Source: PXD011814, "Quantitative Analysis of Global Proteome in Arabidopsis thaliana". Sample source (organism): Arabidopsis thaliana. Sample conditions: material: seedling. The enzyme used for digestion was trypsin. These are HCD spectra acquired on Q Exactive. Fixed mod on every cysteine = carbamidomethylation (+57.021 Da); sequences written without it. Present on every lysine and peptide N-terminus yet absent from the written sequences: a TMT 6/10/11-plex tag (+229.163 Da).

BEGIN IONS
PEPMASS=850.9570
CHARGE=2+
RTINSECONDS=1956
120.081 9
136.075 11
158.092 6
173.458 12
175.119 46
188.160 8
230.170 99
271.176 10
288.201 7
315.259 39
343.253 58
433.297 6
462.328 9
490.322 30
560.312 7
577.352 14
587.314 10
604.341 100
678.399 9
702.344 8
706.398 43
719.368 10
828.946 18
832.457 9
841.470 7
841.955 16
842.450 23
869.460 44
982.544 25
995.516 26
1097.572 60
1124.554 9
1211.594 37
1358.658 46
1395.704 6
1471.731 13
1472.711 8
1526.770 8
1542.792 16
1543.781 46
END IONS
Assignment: LFSEYLDNTTIR, 99%
PTMs: only the fixed ones
Precursor mass error: +0.6 ppm
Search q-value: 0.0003
Neutral mass: 1699.899 Da
Assignments: y(1) at 175.119, y(2) at 288.201, y(5) at 604.341, y(6) at 719.368, y(7) at 832.457, y(8) at 995.516, y(9) at 1124.554, y(11) at 1358.658, b(1) at 343.253, b(2) at 490.322, b(3) at 577.352, b(4) at 706.398, b(5) at 869.460, b(6) at 982.544, b(7) at 1097.572, y(1)-NH3 at 158.092, y(2)-NH3 at 271.176, y(5)-NH3 at 587.314, y(6)-NH3 at 702.344, b(10)-H2O at 1395.704, a(1) at 315.259, a(2) at 462.328, a(4) at 678.399, a(5) at 841.470, prec-H2O²⁺ at 841.955, prec-NH3²⁺ at 842.450, F immonium at 120.081, Y immonium at 136.075, whole tag at 230.170